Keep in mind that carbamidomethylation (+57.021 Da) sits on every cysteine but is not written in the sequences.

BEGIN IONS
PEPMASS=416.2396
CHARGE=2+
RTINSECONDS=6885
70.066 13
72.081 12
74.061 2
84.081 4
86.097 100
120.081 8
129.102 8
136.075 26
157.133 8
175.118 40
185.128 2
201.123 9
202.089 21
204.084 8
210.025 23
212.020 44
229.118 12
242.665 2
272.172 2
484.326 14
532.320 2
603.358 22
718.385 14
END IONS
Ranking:
1) LDAFIPR, probability 0.98
PTMs: none; Molecular formula: C39H62N10O10; Calculated monoisotopic mass: 830.4650 Da; Mass error: -0.5 ppm; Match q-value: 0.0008; Protein's organism: Pseudomonas putida; Measured neutral mass: 830.465 Da; Order taken from the database: F4-I5
Assigned peaks: 86.097 is Imm-L/I; 175.118 is y1; 603.358 is y5; 718.385 is y6; 70.066 is Imm-P; 229.118 is b2; 201.123 is a2; 120.081 is Imm-F; 532.320 is y4; 272.172 is y2

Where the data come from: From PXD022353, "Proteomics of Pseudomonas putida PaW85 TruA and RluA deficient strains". The material is from Pseudomonas putida KT2440. Recorded for this sample: strain: PaW85 (KT2440 isogenic); material: whole cells; genotype: wild type; medium: M9 glucose + casamino acids; time: mid-log phase. Protein cleavage by trypsin. Spectra from LTQ Orbitrap XL.